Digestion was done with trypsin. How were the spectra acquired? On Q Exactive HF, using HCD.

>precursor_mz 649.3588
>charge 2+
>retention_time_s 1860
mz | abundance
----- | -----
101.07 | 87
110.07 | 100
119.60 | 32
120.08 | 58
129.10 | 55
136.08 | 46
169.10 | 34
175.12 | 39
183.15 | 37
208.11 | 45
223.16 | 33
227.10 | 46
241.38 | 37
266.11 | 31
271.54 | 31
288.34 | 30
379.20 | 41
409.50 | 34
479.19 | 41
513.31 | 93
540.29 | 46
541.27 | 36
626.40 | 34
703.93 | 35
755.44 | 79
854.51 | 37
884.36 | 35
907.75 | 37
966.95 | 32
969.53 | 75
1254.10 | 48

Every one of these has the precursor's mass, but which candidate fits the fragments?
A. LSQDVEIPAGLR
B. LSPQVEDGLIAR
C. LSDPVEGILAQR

LSQDVEIPAGLR (A).

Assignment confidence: 0.99
Fragment assignments: immonium Q 101.07, y1 175.12, y5 513.31, y10-H2O++ 540.29, y6 626.40, y7 755.44, y8 854.51, y9 969.53